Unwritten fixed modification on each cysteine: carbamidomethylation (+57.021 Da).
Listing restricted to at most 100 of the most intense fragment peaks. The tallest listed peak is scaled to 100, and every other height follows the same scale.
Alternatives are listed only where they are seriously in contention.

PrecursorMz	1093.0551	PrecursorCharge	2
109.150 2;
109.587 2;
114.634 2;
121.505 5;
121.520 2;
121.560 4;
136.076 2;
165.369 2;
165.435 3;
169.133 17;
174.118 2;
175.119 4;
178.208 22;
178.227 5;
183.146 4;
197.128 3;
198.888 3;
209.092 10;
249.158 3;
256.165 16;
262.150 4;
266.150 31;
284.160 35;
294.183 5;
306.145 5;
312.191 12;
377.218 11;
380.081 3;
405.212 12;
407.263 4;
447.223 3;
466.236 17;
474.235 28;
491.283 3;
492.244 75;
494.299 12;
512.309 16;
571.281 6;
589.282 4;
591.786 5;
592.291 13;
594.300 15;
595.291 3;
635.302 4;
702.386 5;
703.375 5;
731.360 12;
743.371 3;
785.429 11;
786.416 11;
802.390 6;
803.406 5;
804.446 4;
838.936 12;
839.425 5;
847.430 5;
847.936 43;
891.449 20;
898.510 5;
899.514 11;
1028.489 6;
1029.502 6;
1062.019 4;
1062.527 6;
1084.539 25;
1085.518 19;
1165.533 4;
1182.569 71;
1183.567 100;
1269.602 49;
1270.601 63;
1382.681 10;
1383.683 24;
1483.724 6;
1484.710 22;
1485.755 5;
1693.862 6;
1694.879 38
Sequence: [-17.0265]-QPPVSPLTLSPGPEAHQGFSR, probability 99%
Modifications: cyclisation to pyroglutamate on the N-terminus; Calculated mass: 2184.0964 Da; Matched intensity: 72%; Bond coverage: 16 of 20
Matched peaks: int(PV-CO) 169.133; y1 175.119; int(PV) 197.128; b2 209.092; y2 262.150; int(PVS-H2O) 266.150; int(PVS) 284.160; int(PPV) 294.183; b3 306.145; int(PLT) 312.191; a4 377.218; b4 405.212; y4 466.236; b5-H2O 474.235; b5 492.244; int(PVSPL) 494.299; int(PLTLS) 512.309; b6-H2O 571.281; y11^2+ 591.786; y5 594.300; y12^2+ 635.302; b7 702.386; y6 731.360; b8-H2O 785.429; b8-NH3 786.416; y7 802.390; y7 M+1 803.406; y16-NH3^2+ 838.936; y16-NH3^2+ M+1 839.425; y16^2+ 847.430; b9-H2O 898.510; y9 1028.489; y9 M+1 1029.502; precursor-NH3^2+ 1084.539; y10 1085.518; y11-NH3 1165.533; y11 1182.569; y11 M+1 1183.567; y12 1269.602; y12 M+1 1270.601; y13 1382.681; y14 1483.724; y16 1693.862

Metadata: Sample details: run type: standard; material: synthetic tryptic peptide pool. Note that the data were acquired on Orbitrap Fusion ETD with HCD fragmentation. The sample consists of synthetic peptides.